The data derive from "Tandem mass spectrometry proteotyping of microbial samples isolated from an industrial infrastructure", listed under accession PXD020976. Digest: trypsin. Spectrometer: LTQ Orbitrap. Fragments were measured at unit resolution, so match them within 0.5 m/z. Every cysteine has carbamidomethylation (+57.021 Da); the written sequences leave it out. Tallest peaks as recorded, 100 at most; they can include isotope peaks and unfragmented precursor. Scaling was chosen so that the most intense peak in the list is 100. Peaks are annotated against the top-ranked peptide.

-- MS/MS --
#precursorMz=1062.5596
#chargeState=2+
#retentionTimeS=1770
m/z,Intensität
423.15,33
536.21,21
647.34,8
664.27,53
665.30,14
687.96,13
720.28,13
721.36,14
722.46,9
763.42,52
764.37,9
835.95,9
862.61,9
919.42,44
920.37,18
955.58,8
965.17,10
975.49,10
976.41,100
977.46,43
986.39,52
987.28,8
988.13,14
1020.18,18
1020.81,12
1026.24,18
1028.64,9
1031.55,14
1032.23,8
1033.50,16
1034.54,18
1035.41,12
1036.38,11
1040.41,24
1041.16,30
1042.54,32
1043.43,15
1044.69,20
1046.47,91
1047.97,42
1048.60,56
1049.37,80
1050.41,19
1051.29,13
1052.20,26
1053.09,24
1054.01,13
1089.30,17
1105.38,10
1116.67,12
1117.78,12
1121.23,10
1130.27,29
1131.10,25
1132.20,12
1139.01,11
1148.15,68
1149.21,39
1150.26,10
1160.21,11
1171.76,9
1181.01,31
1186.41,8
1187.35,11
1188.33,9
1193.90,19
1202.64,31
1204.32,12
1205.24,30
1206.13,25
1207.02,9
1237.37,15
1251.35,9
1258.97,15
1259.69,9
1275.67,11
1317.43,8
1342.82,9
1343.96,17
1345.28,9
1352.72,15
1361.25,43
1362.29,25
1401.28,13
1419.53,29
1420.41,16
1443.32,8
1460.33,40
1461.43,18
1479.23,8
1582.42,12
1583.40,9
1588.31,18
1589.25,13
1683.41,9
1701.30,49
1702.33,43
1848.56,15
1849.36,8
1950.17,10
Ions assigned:
  423.15 y3
  536.21 y4
  664.27 y5
  763.42 y6
  862.61 y7
  919.42 y8
  976.41 y9
  1275.67 y12
  1419.53 y14
  1187.35 b13-H2O
  665.30 y5 isotope
  764.37 y6 isotope
  920.37 y8 isotope
  977.46 y9 isotope
  1188.33 b13-H2O isotope
  1420.41 y14 isotope
Potential peptides:
* GNVSALYGSDAIGGVVQIFTR | 99%
Modifications: none; Measured neutral mass: 2123.105 Da; Order not fixed by the main ion series: G1-Y7, G8-S9, D10-I12, F19-R21